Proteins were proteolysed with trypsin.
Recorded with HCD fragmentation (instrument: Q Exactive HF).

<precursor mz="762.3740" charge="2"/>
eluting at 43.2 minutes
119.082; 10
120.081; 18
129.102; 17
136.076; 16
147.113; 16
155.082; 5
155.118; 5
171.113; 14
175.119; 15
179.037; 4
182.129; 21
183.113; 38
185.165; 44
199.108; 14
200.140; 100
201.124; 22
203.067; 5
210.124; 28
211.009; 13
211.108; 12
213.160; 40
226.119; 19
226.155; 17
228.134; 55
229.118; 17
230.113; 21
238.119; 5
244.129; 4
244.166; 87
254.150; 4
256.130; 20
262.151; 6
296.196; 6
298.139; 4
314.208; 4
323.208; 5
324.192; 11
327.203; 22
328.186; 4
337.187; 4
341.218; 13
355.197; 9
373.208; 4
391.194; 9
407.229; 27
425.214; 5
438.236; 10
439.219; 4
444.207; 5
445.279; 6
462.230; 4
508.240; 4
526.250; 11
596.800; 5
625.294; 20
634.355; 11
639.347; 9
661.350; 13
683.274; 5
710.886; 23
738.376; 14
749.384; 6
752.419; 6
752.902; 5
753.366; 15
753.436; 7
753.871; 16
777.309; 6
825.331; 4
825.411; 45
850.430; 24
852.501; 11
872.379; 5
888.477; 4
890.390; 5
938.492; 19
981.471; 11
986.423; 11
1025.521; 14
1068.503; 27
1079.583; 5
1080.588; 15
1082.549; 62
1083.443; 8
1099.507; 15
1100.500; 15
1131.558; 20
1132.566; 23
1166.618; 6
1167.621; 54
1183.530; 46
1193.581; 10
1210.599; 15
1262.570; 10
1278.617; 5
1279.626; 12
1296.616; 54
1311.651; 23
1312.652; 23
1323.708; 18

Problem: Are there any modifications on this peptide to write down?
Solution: Nope.

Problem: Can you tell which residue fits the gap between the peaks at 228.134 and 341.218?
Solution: A difference of 113.084 is observed; it matches leucine or isoleucine (L/I), residue mass 113.084.

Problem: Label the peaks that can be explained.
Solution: 147.113 = y1 +K; 244.166 = y2 +P; 407.229 = y3 +Y; 634.355 = y5 +NL; 749.384 = y6 +D; 850.430 = y7 +T; 981.471 = y8 +M; 1068.503 = y9 +S; 1183.530 = y10 +D; 1296.616 = y11 +I; 228.134 = b2 +QV; 341.218 = b3 +I; 890.390 = b8; 129.102 = y1-H2O; 226.155 = y2-H2O; 210.124 = b2-H2O; 211.108 = b2-NH3; 323.208 = b3-H2O; 324.192 = b3-NH3; 438.236 = b4-H2O; 439.219 = b4-NH3; 526.250 = b5-NH3; 872.379 = b8-H2O; 986.423 = b9-H2O; 1099.507 = b10-H2O; 1100.500 = b10-NH3; 1262.570 = b11-H2O; 200.140 = a2; 753.366 = p-H2O++; 185.165 = internal VI-CO; 201.124 = internal ID-CO; 203.067 = internal DS; 213.160 = internal VI; 229.118 = internal ID; 328.186 = internal VID; 444.207 = internal TDNL; 136.076 = immonium Y; 753.871 = p-H2O++ M+1

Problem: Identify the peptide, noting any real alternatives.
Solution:
* QVIDSMTDNLYPK (confidence 0.99)

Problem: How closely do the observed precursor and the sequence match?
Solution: The m/z calculates to 762.3741, so the error is -0.2 ppm.

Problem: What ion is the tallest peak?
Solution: m/z 200.140 is due to a2, that is, the first 2 residues (QV), charge 1+, minus CO.